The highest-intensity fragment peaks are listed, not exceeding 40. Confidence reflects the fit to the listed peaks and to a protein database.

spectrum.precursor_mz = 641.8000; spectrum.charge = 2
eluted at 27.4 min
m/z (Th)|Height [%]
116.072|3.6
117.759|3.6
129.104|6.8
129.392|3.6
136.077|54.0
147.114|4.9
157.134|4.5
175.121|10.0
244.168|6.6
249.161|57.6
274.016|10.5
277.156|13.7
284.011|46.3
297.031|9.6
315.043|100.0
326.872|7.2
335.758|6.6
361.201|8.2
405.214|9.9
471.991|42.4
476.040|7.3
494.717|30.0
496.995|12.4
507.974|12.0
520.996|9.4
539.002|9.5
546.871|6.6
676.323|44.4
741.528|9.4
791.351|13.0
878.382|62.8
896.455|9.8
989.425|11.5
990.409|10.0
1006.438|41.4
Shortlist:
- YLQSN[+0.9840]SNNWR: confident, 98%
Modified residues: deamidation on N5 | Chemical formula: C55H79N17O19 | Calculated monoisotopic mass: 1281.5738 Da | Intensity explained: 51% | Measured neutral mass: 1281.585 Da | Stretches of unproven order: Y1-L2, S6-N8
Peak annotations: 175.121 -> y1 | 361.201 -> y2 | 676.323 -> y5 | 791.351 -> y6 | 878.382 -> y7 | 1006.438 -> y8 | 277.156 -> b2 | 405.214 -> b3 | 989.425 -> y8-NH3 | 494.717 -> y8-H2O(2+) | 249.161 -> a2 | 136.077 -> imm Y

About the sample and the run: Sample organism: Homo sapiens. Protease: trypsin. Ions fragmented via HCD.